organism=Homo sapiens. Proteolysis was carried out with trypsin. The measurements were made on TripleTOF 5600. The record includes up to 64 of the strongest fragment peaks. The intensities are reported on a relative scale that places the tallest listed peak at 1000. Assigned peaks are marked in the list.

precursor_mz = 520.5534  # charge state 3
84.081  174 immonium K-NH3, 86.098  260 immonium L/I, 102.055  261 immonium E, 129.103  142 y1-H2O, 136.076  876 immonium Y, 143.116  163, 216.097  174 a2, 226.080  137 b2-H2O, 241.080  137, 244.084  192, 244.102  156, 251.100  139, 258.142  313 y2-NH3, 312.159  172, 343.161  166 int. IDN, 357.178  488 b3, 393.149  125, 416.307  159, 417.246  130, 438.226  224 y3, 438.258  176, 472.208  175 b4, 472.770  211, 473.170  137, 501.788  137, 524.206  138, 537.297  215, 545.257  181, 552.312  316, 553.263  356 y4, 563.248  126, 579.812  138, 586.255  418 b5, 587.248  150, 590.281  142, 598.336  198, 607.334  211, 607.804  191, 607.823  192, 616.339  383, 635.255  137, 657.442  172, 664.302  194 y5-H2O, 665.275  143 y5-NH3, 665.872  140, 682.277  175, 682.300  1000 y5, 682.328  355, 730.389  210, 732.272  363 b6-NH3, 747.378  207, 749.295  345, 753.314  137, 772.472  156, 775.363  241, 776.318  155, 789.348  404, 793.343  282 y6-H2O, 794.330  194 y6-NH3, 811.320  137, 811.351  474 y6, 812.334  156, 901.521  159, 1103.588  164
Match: NEIDNYEEDYQK
Confidence: very high, 99%
Modifications: none
Elemental formula: C66H94N16O28
Monoisotopic mass: 1558.6423 Da
Error: -2.5 ppm
Species: Homo sapiens
Neutral mass: 1558.638 Da